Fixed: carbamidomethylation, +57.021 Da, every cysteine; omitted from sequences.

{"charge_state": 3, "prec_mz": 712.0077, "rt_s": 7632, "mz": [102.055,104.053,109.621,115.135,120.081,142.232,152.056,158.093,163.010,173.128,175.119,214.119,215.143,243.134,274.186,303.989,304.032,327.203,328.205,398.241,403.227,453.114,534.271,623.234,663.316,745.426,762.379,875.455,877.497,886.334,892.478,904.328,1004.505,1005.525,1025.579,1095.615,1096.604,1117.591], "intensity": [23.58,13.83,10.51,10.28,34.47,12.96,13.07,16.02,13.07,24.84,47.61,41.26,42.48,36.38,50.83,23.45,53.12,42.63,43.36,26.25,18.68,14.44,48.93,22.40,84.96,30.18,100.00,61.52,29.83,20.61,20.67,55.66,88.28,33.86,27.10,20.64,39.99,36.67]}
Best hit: QDMVDDAELLELVEMEVR (confident)
Formula: C89H148N22O34S2 | Explained intensity: 53% | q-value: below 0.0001 | Residues whose order the peaks leave open: Q1-E8
Fragment annotation: 762.38 is y6 | 1004.51 is y8 | 663.32 is y5 | 875.46 is y7 | 904.33 is b8 | 274.19 is y2 | 534.27 is y4 | 175.12 is y1 | 1117.59 is y9 | 243.13 is internal EL | 102.06 is imm(E) | 886.33 is b8-18 | 403.23 is y3 | 158.09 is y1-17 | 104.05 is imm(M)

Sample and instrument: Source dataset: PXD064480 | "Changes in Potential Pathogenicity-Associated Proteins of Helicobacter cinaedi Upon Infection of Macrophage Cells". The sample was taken from Helicobacter cinaedi CCUG 18818 = ATCC BAA-847. Recorded for this sample: strain: ATCC BAA-847. Digestion protease: trypsin. Data were collected on Q Exactive HF.